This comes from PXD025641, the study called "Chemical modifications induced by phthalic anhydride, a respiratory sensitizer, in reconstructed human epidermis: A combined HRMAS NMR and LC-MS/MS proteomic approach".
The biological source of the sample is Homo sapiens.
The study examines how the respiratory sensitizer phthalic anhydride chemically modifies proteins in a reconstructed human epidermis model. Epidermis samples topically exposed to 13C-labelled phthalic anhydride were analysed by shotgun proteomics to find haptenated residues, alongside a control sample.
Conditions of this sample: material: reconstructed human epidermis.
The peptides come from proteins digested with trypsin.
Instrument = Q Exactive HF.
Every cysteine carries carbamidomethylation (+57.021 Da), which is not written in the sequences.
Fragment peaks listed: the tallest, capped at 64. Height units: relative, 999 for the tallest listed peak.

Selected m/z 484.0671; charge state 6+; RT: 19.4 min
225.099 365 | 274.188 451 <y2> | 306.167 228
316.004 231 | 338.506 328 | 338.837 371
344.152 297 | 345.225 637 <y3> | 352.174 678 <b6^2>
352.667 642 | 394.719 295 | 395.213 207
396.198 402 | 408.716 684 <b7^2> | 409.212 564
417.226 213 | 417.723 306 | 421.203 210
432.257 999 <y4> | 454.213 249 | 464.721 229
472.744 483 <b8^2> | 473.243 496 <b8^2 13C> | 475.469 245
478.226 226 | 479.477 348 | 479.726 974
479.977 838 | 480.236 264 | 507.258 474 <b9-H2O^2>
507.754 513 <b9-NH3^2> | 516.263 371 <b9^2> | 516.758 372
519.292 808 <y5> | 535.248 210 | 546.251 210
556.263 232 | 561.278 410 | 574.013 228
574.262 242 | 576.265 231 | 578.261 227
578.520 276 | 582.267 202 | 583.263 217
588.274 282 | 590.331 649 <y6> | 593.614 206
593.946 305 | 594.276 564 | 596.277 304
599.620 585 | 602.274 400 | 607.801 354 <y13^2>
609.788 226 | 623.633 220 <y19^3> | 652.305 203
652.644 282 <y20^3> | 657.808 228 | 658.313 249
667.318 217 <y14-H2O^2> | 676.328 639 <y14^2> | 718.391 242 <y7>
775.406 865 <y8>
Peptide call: HGSRHQLQSADSSR[Deamidated]HSGTGHGQASSAVR [about even]; or HGSR[Deamidated]HQLQSADSSRHSGTGHGQASSAVR [less likely]
Precursor neutral mass: 2898.359 Da